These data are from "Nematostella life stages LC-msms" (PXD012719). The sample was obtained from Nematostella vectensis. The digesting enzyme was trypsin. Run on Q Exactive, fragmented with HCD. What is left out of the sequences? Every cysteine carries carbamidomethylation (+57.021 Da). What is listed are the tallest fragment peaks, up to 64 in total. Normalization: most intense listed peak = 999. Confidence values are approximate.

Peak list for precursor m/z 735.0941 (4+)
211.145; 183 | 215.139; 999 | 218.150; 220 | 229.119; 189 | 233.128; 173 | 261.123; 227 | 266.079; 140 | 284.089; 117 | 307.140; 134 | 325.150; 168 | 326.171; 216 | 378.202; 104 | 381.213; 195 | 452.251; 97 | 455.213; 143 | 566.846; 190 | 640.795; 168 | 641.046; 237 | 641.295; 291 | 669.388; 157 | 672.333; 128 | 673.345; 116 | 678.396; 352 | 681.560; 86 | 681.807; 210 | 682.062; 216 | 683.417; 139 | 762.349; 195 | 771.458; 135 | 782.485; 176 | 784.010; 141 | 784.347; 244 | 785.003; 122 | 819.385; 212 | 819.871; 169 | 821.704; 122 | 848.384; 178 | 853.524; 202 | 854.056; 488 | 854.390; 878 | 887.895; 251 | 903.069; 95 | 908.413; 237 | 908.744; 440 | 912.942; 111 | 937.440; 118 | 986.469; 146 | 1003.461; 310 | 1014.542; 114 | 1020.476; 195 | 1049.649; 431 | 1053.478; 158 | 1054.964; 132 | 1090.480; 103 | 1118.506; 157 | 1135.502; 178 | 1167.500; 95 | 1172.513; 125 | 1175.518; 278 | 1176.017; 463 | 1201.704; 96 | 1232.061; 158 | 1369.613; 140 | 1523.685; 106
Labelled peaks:
y2: 218.150
y3: 381.213
y4: 452.251
y6: 672.333
y9: 1020.476
y10: 1135.502
y12: 1369.613
y14: 1523.685
y14++: 762.349
y16++: 887.895
y17++: 937.440
y19++: 1053.478
y21++: 1175.518
y21+++: 784.010
y22++: 1232.061
y22+++: 821.704
y23+++: 854.056
y23++++: 640.795
y24+++: 908.413
y24++++: 681.560
b2: 215.139
b3: 378.202
y9-NH3: 1003.461
int PID: 326.171
int PIDE: 455.213
y23++++ isotope: 641.046
y23++++ 2nd isotope: 641.295
y24++++ isotope: 681.807
y24++++ 2nd isotope: 682.062
y21+++ isotope: 784.347
y23+++ isotope: 854.390
y24+++ isotope: 908.744
y21++ isotope: 1176.017
First choice: TIYPIDETMVHNGPPHDSNFGYAYAK (confident, 99%)
Modified residues: none | Formula: C133H189N33O41S | Precursor error: +1.1 ppm | Explained intensity: 62% | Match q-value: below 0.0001 | Source protein: GDP-L-fucose synthase (NEMVEDRAFT_v1g124032, A7SMS4) | Residues: 132-157 | Neutral mass: 2936.347 Da | Order not shown by the fragments: T1-I2, D6-E7, T8-M9, H11-N12, G13-P14, P15-H16, S18-F20, G21-Y22, A25-K26